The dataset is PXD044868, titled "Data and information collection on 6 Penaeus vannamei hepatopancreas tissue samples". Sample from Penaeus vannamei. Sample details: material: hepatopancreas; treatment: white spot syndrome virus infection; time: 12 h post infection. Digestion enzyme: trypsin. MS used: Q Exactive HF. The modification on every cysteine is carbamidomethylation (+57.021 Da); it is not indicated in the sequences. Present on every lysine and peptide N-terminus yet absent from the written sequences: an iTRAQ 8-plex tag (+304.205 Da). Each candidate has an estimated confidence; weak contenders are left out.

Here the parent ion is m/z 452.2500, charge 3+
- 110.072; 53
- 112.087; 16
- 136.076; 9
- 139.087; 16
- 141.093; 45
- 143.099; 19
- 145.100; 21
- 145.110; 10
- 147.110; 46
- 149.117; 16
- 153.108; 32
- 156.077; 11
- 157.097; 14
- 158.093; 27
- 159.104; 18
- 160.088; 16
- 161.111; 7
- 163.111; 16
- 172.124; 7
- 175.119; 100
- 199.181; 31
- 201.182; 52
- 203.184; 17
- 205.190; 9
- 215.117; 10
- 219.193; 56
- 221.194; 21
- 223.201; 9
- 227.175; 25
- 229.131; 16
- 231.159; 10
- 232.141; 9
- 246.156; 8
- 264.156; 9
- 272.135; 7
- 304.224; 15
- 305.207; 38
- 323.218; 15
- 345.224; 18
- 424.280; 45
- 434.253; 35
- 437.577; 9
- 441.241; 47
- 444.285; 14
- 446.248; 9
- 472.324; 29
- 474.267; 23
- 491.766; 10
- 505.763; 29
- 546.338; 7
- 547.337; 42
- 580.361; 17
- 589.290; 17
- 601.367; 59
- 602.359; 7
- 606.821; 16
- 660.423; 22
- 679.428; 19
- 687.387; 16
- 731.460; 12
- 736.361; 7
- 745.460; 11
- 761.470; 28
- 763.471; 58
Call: RGTFDEIGR, 99%
PTMs: only the fixed ones
Chemical formula: C51[13C]7H95N18[15N]O18
Calculated mass: 1353.7308 Da
Explained intensity: 26%
Cleavages seen: 7 of 8
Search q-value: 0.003
Observed mass: 1353.728 Da
Residues the ladder does not order: G2-T3
Ion assignments:
| m/z | ion |
|---|---|
| 175.119 | y1 |
| 232.141 | y2 |
| 345.224 | y3 |
| 474.267 | y4 |
| 589.290 | y5 |
| 736.361 | y6 |
| 231.159 | b1++ |
| 441.241 | b5++ |
| 505.763 | b6++ |
| 158.093 | y1-NH3 |
| 215.117 | y2-NH3 |
| 601.367 | b3-H2O |
| 602.359 | b3-NH3 |
| 446.248 | prec-H2O+++ |
| 112.087 | R-NH3 immonium |